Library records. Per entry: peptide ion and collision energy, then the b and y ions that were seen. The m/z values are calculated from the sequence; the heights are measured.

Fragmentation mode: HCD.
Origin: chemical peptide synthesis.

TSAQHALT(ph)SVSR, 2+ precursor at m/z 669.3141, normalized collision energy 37
175.1190=74 [y1]
189.0870=89 [b2]
260.1241=26 [b3]
262.1510=53 [y2]
361.2194=17 [y3]
388.1827=38 [b4]
448.2514=100 [y4]
475.7264=17 [y8++]
525.2416=88 [b5]
596.2787=94 [b6]
709.3628=31 [b7]
813.3866=22 [y7]
950.4455=31 [y8]

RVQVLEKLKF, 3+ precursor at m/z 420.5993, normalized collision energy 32
166.0863=59 [y1]
192.6213=5 [b3++]
256.1768=26 [b2]
294.1812=31 [y2]
384.2354=100 [b3]
407.2653=7 [y3]
483.3038=70 [b4]
483.8084=6 [b8++]
535.3602=12 [y4]
596.3879=15 [b5]
664.4028=22 [y5]
725.4304=19 [b6]
777.4869=9 [y6]
853.5254=9 [b7]
966.6095=9 [b8]

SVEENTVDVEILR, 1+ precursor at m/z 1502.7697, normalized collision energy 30
175.1190=25 [y1]
288.2030=5 [y2]
401.2871=21 [y3]
530.3297=4 [y4]
559.2358=4 [b5]
629.3981=100 [y5]
660.2835=5 [b6]
744.4250=9 [y6]
874.3788=5 [b8]
973.4473=6 [b9]
1058.5841=19 [y9]
1187.6266=17 [y10]
1316.6692=4 [y11]

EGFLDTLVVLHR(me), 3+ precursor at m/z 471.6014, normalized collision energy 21
187.0713=2 [b2]
269.6766=4 [y4++]
319.2108=6 [y5++]
326.1935=4 [y2]
375.7529=7 [y6++]
426.2767=27 [y7++]
439.2776=7 [y3]
483.7902=100 [y8++]
538.3460=12 [y4]
540.3322=49 [y9++]
613.8664=14 [y10++]
637.4144=9 [y5]
642.3771=5 [y11++]
750.4985=2 [y6]

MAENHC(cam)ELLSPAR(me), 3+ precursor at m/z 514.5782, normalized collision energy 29
179.1159=10 [y3++]
189.1346=20 [y1]
203.0849=15 [b2]
222.6319=3 [y4++]
260.1717=3 [y2]
357.2245=56 [y3]
436.6549=21 [b7++]
444.2565=87 [y4]
493.1969=3 [b8++]
548.7820=22 [y9++]
557.3406=50 [y5]
605.8035=16 [y10++]
670.3248=22 [y11++]
670.4246=11 [y6]
705.8433=100 [y12++]
799.4672=12 [y7]
872.3026=29 [b7]
959.4979=16 [y8]
985.3866=28 [b8]

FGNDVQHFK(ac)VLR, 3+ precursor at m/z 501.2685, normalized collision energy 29
175.1190=7 [y1]
205.0972=15 [b2]
288.2030=4 [y2]
319.1401=2 [b3]
352.7263=1 [y5++]
387.2714=6 [y3]
421.2558=17 [y6++]
434.1670=3 [b4]
485.2851=5 [y7++]
534.8193=14 [y8++]
557.3770=10 [y4]
592.3328=18 [y9++]
649.3542=35 [y10++]
677.8649=100 [y11++]
704.4454=21 [y5]
798.3529=2 [b7]
841.5043=24 [y6]
969.5629=14 [y7]
1068.6312=1 [y8]

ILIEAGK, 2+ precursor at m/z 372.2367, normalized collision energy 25
147.1128=2 [y1]
204.1343=5 [y2]
227.1754=27 [b2]
259.1526=2 [y5++]
275.1714=18 [y3]
315.6947=2 [y6++]
404.2140=13 [y4]
517.2980=100 [y5]
630.3821=50 [y6]